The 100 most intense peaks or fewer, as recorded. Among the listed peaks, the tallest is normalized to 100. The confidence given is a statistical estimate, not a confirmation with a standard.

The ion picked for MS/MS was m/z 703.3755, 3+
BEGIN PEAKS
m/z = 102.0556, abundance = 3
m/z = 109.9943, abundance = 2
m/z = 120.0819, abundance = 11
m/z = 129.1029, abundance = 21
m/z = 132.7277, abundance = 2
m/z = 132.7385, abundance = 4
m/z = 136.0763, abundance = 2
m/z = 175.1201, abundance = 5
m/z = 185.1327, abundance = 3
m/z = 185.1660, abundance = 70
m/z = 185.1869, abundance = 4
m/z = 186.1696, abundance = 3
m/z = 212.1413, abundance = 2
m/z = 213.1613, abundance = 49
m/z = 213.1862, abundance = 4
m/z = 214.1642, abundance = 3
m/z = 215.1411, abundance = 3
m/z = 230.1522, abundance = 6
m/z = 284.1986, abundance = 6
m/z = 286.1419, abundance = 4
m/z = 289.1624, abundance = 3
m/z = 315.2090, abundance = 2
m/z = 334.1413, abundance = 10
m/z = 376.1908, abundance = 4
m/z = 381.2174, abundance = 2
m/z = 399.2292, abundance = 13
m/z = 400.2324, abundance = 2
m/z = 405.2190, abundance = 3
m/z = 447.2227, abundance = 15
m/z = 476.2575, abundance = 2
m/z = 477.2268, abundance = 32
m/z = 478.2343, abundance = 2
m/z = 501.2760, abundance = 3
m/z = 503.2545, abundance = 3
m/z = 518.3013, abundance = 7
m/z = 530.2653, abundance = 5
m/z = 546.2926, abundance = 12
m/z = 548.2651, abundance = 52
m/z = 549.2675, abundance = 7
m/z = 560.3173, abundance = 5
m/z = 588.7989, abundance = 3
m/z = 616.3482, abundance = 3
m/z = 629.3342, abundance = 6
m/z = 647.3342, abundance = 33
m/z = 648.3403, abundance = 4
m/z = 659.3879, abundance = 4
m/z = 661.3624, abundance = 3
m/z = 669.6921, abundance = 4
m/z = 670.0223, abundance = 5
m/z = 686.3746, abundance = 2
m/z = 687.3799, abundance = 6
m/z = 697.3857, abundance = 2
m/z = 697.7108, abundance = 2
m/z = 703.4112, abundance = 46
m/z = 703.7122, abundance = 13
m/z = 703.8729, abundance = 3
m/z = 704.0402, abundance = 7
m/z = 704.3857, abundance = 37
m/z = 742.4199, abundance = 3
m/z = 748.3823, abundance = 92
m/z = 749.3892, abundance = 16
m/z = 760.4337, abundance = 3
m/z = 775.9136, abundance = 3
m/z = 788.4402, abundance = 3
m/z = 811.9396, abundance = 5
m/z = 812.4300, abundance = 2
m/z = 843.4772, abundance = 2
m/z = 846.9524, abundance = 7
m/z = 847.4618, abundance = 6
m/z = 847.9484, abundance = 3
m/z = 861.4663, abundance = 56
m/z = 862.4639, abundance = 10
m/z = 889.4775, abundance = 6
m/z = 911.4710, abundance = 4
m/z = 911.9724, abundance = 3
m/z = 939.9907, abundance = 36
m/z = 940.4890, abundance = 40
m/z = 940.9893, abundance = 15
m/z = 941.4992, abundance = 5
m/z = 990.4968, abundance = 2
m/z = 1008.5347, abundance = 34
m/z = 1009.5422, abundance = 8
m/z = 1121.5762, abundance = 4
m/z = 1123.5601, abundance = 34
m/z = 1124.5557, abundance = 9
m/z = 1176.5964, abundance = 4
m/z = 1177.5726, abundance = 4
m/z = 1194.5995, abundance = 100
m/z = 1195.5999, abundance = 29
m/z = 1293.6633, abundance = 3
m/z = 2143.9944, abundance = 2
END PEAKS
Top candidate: TKGEAAVEIAAGVTTALEQAR + a sodium ion in place of a proton (+21.982 Da) (site open), 40%
Assignments: immonium E (102.0556), y1 (175.1201), b2-H2O (212.1413), b2 (230.1522), y4 (503.2545), y5 (616.3482), y20+++ (669.6921), y20+++ M+1 (670.0223), y6 (687.3799), parent-NH3+++ (697.7108), y15++ (775.9136), y7 (788.4402), y17++ (846.9524), y17++ M+1 (847.4618), y8 (889.4775), y18++ (911.4710), y18++ M+1 (911.9724), y19++ (939.9907), y19++ M+1 (940.4890), y19++ M+2 (940.9893), y19++ M+3 (941.4992)

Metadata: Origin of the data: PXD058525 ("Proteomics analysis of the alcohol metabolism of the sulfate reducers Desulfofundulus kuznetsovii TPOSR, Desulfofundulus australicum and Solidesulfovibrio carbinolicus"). Sample conditions: material: cells; genotype: wild type; treatment: electron donor: ethanol; dose: 20 mM; medium: sulfate basal medium with cobalt and vitamin B12; time: mid-exponential phase. Proteolysis: trypsin. Fragmentation: HCD; instrument: Orbitrap Exploris 480.